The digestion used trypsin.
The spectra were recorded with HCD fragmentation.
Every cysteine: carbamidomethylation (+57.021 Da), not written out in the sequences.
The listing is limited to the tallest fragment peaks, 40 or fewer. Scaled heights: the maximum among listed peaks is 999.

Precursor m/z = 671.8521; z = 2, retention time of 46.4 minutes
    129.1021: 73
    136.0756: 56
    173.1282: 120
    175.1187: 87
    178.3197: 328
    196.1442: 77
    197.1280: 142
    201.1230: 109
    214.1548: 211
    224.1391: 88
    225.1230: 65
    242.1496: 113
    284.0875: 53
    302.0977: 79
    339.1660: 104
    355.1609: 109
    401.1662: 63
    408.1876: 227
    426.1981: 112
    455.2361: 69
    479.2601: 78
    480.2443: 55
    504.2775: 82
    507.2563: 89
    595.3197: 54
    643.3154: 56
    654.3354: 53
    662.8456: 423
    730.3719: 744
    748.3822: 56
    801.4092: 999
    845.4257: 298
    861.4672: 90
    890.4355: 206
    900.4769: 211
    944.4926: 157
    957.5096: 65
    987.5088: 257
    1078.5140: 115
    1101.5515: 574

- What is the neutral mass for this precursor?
  The m/z less the proton mass (1.00728), all multiplied by 2, is 1341.690 Da.

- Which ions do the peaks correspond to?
  175.12 → y1 +R
504.28 → y4 +SIE
730.37 → y6 +PE
801.41 → y7 +A
900.48 → y8 +V
987.51 → y9 +S
1101.55 → y10 +N
242.15 → b2 +QL
224.14 → b2-H2O
225.12 → b2-NH3
339.17 → b3-NH3
426.20 → b4-NH3
595.32 → b6-H2O
214.15 → a2
662.85 → p-H2O^2
173.13 → int SI-CO
201.12 → int SI

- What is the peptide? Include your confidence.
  {"QLNSVAPESIER": "confident, 99%"}

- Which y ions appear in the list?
  y1, y4, y6, y7, y8, y9 and y10.